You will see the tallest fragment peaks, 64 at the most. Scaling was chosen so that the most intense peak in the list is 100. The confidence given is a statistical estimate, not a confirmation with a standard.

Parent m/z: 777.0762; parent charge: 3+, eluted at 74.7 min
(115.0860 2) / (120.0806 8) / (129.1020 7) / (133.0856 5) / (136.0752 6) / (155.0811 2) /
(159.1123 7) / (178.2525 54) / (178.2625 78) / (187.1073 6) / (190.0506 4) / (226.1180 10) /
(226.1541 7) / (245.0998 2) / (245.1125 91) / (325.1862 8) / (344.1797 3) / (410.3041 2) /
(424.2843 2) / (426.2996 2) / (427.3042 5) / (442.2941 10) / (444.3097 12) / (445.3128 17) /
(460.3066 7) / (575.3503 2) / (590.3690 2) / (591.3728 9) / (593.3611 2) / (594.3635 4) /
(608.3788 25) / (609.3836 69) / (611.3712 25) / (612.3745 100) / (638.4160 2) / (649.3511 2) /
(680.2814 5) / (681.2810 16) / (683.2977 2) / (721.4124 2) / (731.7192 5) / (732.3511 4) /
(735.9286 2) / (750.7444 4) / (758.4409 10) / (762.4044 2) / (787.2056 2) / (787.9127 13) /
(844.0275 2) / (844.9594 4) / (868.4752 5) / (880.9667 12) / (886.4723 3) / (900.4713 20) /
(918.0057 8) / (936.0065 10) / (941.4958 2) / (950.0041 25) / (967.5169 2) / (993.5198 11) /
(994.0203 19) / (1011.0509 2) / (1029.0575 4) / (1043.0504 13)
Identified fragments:
mz,ion
245.1125,y2 +PE
344.1797,y3 +V
967.5169,y8
187.1073,b2 +SV
880.9667,b15(2+)
993.5198,b17(2+) +PQ
1043.0504,b18(2+) +V
159.1123,a2
136.0752,imm. Y
994.0203,b17(2+)+i
Potential peptides:
- SVPKAM[+15.9949]DYDLLLRLEPQVPE - probable, 90%
Molecular formula: C104H169N25O33S
Calculated mass: 2328.2035 Da
Bonds covered: 5 of 19
From protein: Laminin subunit beta-2 (LAMB2, P55268)
Taxon: Homo sapiens

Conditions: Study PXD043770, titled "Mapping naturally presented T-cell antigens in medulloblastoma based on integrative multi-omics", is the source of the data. Species sampled: Homo sapiens. The sample: material: brain tumor tissue; clinical group: medulloblastoma; extract: HLA class II immunoprecipitation (Tü39 and L243). A protease was not used on the sample before the peptides were measured. The measurements used Orbitrap Fusion Lumos as the mass spectrometer and HCD for fragmentation.